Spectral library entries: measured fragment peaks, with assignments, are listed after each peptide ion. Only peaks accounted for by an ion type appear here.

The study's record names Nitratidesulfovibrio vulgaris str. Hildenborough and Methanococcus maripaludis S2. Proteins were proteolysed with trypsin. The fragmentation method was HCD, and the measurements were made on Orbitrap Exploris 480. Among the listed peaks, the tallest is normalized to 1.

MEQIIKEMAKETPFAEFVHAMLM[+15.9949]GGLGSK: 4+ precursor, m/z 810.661
101.071 [0.21] (immonium Q);
104.053 [0.50] (immonium M);
110.071 [0.54] (immonium H);
120.081 [0.36] (immonium F);
129.103 [1.00] (y1-H2O);
130.086 [0.15] (y1-NH3);
147.113 [0.24] (y1);
233.096 [0.30] (a2);
261.091 [0.30] (b2);
291.167 [0.17] (y3);
389.149 [0.48] (b3);
502.234 [0.25] (b4);
559.277 [0.26] (y11++);
603.298 [0.14] (y17+++);
615.319 [0.12] (b5);
665.332 [0.16] (y7);
666.336 [0.20] (b11++);
716.863 [0.21] (b12++);
717.363 [0.26] (b12++ isotope);
845.459 [0.13] (y9-CH4SO);
872.455 [0.30] (b7);
904.452 [0.65] (y17++);
909.456 [0.27] (y9);
913.464 [0.19] (y25+++);
922.976 [0.11] (y18-CH4SO++);
954.980 [0.23] (y18++);
955.482 [0.33] (y18++ isotope);
1003.500 [0.15] (b8);
1019.494 [0.18] (y19++);
1053.549 [0.16] (y11-CH4SO);
1074.534 [0.16] (b9);
1117.560 [0.24] (y11)
Probability: 0.95
Could also be: MEQIIKEMAKETPFAEFVHAM[+15.9949]LMGGLGSK (confidence 0.05)

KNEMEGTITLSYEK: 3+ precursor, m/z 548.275
102.055 [0.14] (immonium E);
104.053 [0.07] (immonium M);
129.103 [0.46] (y1-H2O);
130.087 [0.12] (y1-NH3);
136.076 [0.31] (immonium Y);
147.113 [0.22] (y1);
258.145 [0.10] (y2-H2O);
276.159 [0.11] (y2);
372.188 [0.06] (b3);
380.146 [0.05] (int SYE);
439.220 [0.18] (y3);
502.738 [0.05] (b9++);
503.228 [0.11] (b4);
526.253 [0.61] (y4);
632.267 [0.09] (b5);
639.339 [0.43] (y5);
689.287 [0.15] (b6);
722.372 [0.06] (y6-H2O);
740.386 [1.00] (y6);
772.332 [0.34] (b7-H2O);
773.323 [0.16] (b7-NH3);
790.342 [0.37] (b7);
853.474 [0.14] (y7);
903.430 [0.09] (b8);
986.463 [0.07] (b9-H2O);
1011.537 [0.05] (y9)
Probability: 0.99

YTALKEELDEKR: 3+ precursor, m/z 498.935
102.054 [0.02] (immonium E);
136.076 [1.00] (immonium Y);
145.098 [0.04] (int TA-CO);
157.134 [0.07] (int AL-CO);
173.092 [0.08] (int TA);
175.120 [0.11] (y1);
185.129 [0.02] (int AL);
207.627 [0.07] (y3-H2O++);
216.632 [0.07] (y3++);
237.124 [0.35] (a2);
242.186 [0.06] (int LK);
247.109 [0.08] (b2-H2O);
265.119 [0.12] (b2);
274.147 [0.03] (y4++);
286.177 [0.02] (int TAL);
303.215 [0.15] (y2);
313.225 [0.01] (int ALK);
318.146 [0.05] (b3-H2O);
330.689 [0.05] (y5++);
336.158 [0.02] (b3);
371.229 [0.01] (int LKE);
410.898 [0.03] (y10+++);
414.269 [0.01] (int TALK);
432.259 [0.11] (y3);
442.268 [0.03] (int ALKE);
444.579 [0.07] (y11+++);
450.727 [0.03] (y7-H2O++);
459.729 [0.01] (y7++);
492.929 [0.04] (p-H2O+++);
493.259 [0.05] (p-NH3+++);
514.773 [0.02] (y8-H2O++);
515.267 [0.06] (y8-NH3++);
523.780 [0.40] (y8++);
547.285 [0.19] (y4);
571.314 [0.04] (y9-H2O++);
580.322 [0.23] (y9++);
606.833 [0.03] (y10-H2O++);
615.841 [0.56] (y10++);
657.359 [0.05] (y11-H2O++);
660.369 [0.13] (y5);
666.365 [0.57] (y11++);
706.379 [0.02] (b6);
771.402 [0.02] (y6-H2O);
789.415 [0.21] (y6);
835.419 [0.03] (b7);
900.452 [0.07] (y7-H2O);
918.457 [0.45] (y7);
1029.527 [0.02] (y8-NH3);
1046.550 [0.18] (y8);
1159.643 [0.03] (y9)
Probability: 0.99